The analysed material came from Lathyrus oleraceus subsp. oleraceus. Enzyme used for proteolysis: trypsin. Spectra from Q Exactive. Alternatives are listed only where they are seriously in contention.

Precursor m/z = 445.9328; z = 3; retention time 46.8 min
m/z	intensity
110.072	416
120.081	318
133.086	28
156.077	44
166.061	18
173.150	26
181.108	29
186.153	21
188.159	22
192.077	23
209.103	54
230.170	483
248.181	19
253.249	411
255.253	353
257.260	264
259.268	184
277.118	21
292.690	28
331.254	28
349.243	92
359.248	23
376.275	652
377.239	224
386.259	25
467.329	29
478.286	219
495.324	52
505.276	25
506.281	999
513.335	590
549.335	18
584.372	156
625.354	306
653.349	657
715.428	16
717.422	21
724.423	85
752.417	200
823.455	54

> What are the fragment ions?
376.275 y1, 513.335 y2, 584.372 y3, 292.690 y3(2+), 377.239 b1, 506.281 b2, 653.349 b3, 752.417 b4, 823.455 b5, 359.248 y1-NH3, 495.324 y2-H2O, 349.243 a1, 478.286 a2, 625.354 a3, 724.423 a4, 181.108 internal AH-CO, 209.103 internal AH, 277.118 internal EF, 110.072 imm(H), 120.081 imm(F), 230.170 cleaved tag

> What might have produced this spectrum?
{"(tmt)-FEFVAHK(tmt)": "99%"}

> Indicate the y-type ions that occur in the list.
y1, y2 and y3.

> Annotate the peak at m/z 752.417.
m/z 752.417 is assigned as b4, that is, the first 4 residues (FEFV), charge 1+.